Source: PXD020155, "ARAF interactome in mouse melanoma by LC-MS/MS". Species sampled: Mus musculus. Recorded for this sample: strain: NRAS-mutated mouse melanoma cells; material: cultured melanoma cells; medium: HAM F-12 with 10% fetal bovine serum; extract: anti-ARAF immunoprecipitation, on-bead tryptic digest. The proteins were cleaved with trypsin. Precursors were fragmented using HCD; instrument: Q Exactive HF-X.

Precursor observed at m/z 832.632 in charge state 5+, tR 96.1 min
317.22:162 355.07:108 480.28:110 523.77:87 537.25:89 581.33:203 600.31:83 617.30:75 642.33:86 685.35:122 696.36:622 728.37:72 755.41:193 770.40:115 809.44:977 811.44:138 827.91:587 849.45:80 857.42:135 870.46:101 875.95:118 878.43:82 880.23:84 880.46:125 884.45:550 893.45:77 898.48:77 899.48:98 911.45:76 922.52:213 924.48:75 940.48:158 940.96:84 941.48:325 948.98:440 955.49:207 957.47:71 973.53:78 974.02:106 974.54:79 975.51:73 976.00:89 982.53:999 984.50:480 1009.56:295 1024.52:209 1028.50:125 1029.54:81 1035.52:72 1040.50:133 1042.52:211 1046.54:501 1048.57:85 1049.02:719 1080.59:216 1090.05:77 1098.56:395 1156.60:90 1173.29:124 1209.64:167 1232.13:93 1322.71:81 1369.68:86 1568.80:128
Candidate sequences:
- LYSVHQEGNKNVGLDIEAEVPAVKDMLEASILDTYLGK (0.99)
Modified residues: none
Elemental formula: C184H296N46O61S
Theoretical neutral mass: 4158.1195 Da
Intensity explained: 70%
Neutral mass: 4158.124 Da
Order not shown by the fragments: L1-H5, G8-N9, N11-V12, G13-L14, P21-A22, D25-M26, L36-K38
Annotated peaks: 317.22 y3, 480.28 y4, 581.33 y5, 600.31 b5, 642.33 internal-PAVKDM, 685.35 b12++, 696.36 y6, 728.37 b6, 770.40 b14++, 809.44 y7, 827.91 b15++, 857.42 b7, 875.95 b16-NH3++, 884.45 b16++, 898.48 y16++, 922.52 y8, 948.98 b17++, 973.53 y18-H2O++, 974.02 y18-NH3++, 982.53 y18++, 984.50 b18++, 1009.56 y9, 1028.50 b9, 1040.50 b19-NH3++, 1049.02 b19++, 1080.59 y10, 1090.05 b20-NH3++, 1098.56 b20++, 1156.60 b10, 1209.64 y11, 1232.13 b23++, 1322.71 y12, 1369.68 b12, 1568.80 y14